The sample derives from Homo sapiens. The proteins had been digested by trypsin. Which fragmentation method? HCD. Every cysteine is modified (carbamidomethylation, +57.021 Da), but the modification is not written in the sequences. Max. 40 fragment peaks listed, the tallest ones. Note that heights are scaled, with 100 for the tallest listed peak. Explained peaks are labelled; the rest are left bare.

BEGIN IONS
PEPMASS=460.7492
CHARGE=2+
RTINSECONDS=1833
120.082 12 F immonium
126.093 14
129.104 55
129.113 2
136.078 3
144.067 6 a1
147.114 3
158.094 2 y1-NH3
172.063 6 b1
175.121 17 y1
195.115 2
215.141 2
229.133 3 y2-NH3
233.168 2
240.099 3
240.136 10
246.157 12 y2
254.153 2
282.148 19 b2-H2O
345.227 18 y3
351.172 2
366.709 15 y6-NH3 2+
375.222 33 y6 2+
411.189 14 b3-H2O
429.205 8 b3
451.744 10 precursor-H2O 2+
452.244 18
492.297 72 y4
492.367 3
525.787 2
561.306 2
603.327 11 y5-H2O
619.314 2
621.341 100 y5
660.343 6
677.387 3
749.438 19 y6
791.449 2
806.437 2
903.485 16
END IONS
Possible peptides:
* (ac)-EKEFVAR (99%)
Formula: C41H65N11O13 | Mass error: +8.2 ppm | From protein: Syntaxin-7 (STX7, O15400) | Residues: 115-121 | Measured neutral mass: 919.484 Da | Order not shown by the fragments: none